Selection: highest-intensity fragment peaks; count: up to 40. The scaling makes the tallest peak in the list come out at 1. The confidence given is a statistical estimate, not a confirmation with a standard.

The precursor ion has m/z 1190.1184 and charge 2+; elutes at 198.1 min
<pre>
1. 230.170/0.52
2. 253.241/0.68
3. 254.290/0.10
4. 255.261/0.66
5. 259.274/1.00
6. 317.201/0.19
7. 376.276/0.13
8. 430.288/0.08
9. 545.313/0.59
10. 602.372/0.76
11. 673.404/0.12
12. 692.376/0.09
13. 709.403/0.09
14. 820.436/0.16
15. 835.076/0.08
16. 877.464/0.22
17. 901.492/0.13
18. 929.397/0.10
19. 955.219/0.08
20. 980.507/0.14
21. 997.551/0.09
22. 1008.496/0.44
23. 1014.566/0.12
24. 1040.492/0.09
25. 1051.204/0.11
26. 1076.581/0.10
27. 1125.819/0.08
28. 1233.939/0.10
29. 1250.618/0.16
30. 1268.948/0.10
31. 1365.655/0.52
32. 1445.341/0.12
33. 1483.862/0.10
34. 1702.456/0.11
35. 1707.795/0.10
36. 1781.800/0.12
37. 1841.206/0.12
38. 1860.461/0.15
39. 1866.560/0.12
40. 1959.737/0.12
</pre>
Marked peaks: y1 +K[TMT6plex] (376.276); y3 +PE (602.372); y4 +A (673.404); y6 +NN (901.492); y7 +L (1014.566); b1 +[TMT6plex]-S (317.201); b2 +L (430.288); b3 +D (545.313); b4 +F (692.376); b5 +Q (820.436); b6 +G (877.464); b7 +M (1008.496); b9 +LE (1250.618); b10 +D (1365.655); y7-NH3 (997.551); a7 (980.507); tag ion (230.170)
Sequence: [TMT6plex]-SLDFQGMLEDLNNAPEK[TMT6plex]
Assignment confidence: firm
Lower-ranked matches: none in contention
Mods: a TMT 6/10/11-plex tag on the N-terminus and a TMT 6/10/11-plex tag on K17
Elemental formula: C98[13C]8H169N23[15N]2O34S
Share of listed intensity explained: 50%
Protein match: aspartate transaminase (MGAL_10B042773, A0A8B6GLQ5)
Residues: 161-177
Precursor neutral mass: 2378.222 Da

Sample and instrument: Sample species: Mytilus galloprovincialis. Recorded for this sample: run type: fraction series; material: gills; mixed conditions: control, solvent control (acetone) and TDCPP 10 µg/L at 7 and 28 days; extract: high pH reversed-phase peptide fraction; fraction: fraction 5. Enzyme: trypsin. Which instrument? LTQ Orbitrap Elite.